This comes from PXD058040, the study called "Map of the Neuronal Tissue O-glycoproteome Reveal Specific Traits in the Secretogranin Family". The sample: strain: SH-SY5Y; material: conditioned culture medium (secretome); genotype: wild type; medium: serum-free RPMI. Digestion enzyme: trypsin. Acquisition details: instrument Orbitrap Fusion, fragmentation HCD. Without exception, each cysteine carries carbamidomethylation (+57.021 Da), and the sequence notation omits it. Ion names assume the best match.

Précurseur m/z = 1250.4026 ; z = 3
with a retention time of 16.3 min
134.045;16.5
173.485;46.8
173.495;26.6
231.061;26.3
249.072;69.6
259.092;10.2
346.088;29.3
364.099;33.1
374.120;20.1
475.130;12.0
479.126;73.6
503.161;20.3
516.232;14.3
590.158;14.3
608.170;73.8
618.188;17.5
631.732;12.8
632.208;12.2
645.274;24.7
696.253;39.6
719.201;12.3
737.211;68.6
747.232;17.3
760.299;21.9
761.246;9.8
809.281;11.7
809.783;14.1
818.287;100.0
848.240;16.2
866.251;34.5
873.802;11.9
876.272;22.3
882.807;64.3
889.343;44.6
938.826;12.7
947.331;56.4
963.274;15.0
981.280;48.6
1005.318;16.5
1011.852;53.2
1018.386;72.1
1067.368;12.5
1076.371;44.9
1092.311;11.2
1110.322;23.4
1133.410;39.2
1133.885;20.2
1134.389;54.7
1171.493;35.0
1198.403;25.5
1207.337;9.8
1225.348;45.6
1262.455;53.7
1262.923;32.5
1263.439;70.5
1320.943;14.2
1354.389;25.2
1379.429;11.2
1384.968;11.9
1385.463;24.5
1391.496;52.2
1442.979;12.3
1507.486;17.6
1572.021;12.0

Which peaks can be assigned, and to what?
134.045: y1 +D
249.072: y2 +D
364.099: y3 +D
479.126: y4 +D
608.170: y5 +E
737.211: y6 +E
866.251: y7 +E
981.280: y8 +D
1110.322: y9 +E
1225.348: y10 +D
1354.389: y11 +E
516.232: b4
645.274: b5 +E
760.299: b6 +D
889.343: b7 +E
1018.386: b8 +E
1133.410: b9 +D
1262.455: b10 +E
631.732: b10^2
1391.496: b11 +E
696.253: b11^2
818.287: b13^2 +DE
882.807: b14^2 +E
947.331: b15^2 +E
1011.852: b16^2 +E
1076.371: b17^2 +E
1133.885: b18^2 +D
1198.403: b19^2 +E
1262.923: b20^2 +E
1384.968: b22^2 +DE
231.061: y2-H2O
346.088: y3-H2O
590.158: y5-H2O
719.201: y6-H2O
848.240: y7-H2O
963.274: y8-H2O
1092.311: y9-H2O
1207.337: y10-H2O
809.281: b13-H2O^2
873.802: b14-H2O^2
1067.368: b17-H2O^2
259.092: internal-EE
374.120: internal-EED
475.130: internal-EDDD
503.161: internal-EEED
809.783: b13-H2O^2 iso1
1385.463: b22^2 iso1

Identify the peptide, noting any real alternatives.
KEEEEDEEDEEDEEEEEDEEDEDEEEDDDD
Certainty: firm
Lower-ranked matches: none

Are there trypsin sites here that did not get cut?
The chain stayed uncut after K1, which makes 1.

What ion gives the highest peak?
The m/z 818.287 peak is b13^2, meaning the first 13 residues (KEEEEDEEDEEDE), charge 2+.

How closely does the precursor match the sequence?
With a calculated m/z of 1250.4020, the error comes to +0.5 ppm.

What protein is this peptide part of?
High mobility group protein B1 (HMGB1, P09429), residues 185 to 214.